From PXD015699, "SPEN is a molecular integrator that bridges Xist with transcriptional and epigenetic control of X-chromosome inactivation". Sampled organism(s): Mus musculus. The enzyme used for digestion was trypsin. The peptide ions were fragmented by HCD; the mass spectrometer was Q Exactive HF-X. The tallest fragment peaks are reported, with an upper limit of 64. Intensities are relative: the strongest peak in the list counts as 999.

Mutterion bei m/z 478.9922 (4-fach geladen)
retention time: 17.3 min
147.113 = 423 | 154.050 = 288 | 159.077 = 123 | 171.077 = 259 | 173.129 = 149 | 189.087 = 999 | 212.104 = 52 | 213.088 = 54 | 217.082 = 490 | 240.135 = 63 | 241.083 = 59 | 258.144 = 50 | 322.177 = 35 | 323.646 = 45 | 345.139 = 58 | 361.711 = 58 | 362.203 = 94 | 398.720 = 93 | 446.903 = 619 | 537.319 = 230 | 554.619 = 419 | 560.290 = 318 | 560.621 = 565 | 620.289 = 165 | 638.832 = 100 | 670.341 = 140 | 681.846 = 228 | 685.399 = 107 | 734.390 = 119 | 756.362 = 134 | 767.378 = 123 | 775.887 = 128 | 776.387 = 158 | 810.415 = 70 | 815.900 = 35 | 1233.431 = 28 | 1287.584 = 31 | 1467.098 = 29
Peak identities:
- 147.11: y1
- 189.09: a2
- 217.08: b2
- 345.14: b3
- 670.34: y10++
- 734.39: y11++
Interpretation: SEQTKEIDREREQHK
Reliability: probable
Elemental formula: C77H129N27O30 | Mass error: -0.1 ppm | Intensity explained: 31% | Measured neutral mass: 1911.940 Da | Residues whose order the peaks leave open: S1-E2, E6-H14